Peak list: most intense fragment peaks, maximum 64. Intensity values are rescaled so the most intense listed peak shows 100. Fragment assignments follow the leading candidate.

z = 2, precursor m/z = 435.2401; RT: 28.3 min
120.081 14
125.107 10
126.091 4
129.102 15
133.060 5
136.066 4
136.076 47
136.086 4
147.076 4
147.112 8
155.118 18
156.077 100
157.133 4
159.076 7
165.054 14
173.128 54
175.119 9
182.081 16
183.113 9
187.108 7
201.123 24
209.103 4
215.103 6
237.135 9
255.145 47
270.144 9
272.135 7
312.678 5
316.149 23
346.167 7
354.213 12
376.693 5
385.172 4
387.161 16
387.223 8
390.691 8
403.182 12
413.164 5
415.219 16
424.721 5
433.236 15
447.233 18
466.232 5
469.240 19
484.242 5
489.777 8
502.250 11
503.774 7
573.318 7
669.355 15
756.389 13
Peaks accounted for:
y1: 156.077
y2: 255.145
y3: 354.213
y4: 469.240
y6: 669.355
y7: 756.389
b2: 201.123
y2-H2O: 237.135
b2-H2O: 183.113
b3-H2O: 270.144
a2: 173.128
int. DV-CO: 187.108
int. DV: 215.103
int. SLD: 316.149
int. SSLD: 403.182
int. SLDV: 415.219
Best hit: LSSLDVVH (prob. 99%)
Calculated mass: 868.4654 Da; Error: +0.2 ppm; Matched intensity: 53%; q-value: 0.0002; Taxon: Mus musculus; Measured neutral mass: 868.466 Da; Specificity: one end was not made by the enzyme

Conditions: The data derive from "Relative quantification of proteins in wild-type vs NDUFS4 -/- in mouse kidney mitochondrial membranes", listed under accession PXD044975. Material from Mus musculus was analysed. Recorded for this sample: material: kidney mitochondrial membranes; genotype: Ndufs4 knockout (-/-); health: Leigh syndrome model; time: age 4-5 weeks. Protease: trypsin. Spectra were recorded on Q Exactive HF using HCD fragmentation.